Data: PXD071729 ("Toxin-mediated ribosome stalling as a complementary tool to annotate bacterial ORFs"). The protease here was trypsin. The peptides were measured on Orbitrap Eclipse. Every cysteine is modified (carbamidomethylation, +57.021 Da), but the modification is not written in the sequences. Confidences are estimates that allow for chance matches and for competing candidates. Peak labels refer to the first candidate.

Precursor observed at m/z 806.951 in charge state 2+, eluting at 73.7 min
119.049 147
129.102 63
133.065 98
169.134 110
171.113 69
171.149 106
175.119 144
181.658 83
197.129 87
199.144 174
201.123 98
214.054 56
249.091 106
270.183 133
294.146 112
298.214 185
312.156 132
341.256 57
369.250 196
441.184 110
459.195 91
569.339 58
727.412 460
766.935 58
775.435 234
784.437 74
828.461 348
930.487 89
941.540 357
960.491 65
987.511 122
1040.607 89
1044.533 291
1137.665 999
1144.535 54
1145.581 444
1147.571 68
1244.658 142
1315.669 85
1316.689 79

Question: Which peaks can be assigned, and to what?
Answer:
- y1+, 175.12
- y8+, 930.49
- y9+, 987.51
- y10+, 1044.53
- y11+, 1145.58
- y12+, 1244.66
- b2+, 199.14
- b3+, 298.21
- b4+, 369.25
- a2+, 171.15
- a4+, 341.26
- int VVA, 270.18

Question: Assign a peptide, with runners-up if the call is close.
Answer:
- VVVAVTGGPESETLVR, very strong, 99%